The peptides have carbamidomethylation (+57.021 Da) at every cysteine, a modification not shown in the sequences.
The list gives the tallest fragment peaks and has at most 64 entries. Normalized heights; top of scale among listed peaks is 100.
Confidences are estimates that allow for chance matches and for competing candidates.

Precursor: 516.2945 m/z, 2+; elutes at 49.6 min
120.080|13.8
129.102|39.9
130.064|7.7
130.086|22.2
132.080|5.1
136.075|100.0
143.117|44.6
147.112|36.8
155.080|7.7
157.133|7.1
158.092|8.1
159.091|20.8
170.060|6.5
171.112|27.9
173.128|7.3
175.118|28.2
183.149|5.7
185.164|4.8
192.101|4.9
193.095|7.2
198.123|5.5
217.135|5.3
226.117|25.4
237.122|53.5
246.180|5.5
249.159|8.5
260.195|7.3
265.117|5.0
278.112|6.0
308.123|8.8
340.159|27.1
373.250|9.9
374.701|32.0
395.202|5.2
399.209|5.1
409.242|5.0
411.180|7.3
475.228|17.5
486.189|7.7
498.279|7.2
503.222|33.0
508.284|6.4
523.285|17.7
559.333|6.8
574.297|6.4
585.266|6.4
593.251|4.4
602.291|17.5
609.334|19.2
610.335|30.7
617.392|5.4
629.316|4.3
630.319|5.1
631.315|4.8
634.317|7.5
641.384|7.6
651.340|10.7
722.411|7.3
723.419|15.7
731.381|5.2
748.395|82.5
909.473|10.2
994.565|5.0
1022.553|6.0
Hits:
1. GLIPQNYVK (99%)
PTMs: none; Chemical formula: C48H78N12O13; Error: -6.5 ppm; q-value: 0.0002; Protein: Rho GTPase-activating protein 10 (Arhgap10, Q6Y5D8); Protein positions: 776-784; Species: Mus musculus
Ions assigned: 147.112 y1; 246.180 y2; 409.242 y3; 523.285 y4; 651.340 y5; 748.395 y6; 374.701 y6++; 171.112 b2; 129.102 y1-H2O; 130.086 y1-NH3; 634.317 y5-NH3; 143.117 a2; 198.123 int PQ-CO; 226.117 int PQ; 278.112 int NY; 340.159 int PQN; 503.222 int PQNY; 602.291 int PQNYV; 136.075 imm. Y

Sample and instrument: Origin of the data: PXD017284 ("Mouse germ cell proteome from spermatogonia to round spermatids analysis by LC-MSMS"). Sample: Mus musculus. Sample details: material: male germ cells; fraction: fraction 4. Proteins were digested with trypsin. Fragmentation: HCD; instrument: Q Exactive HF.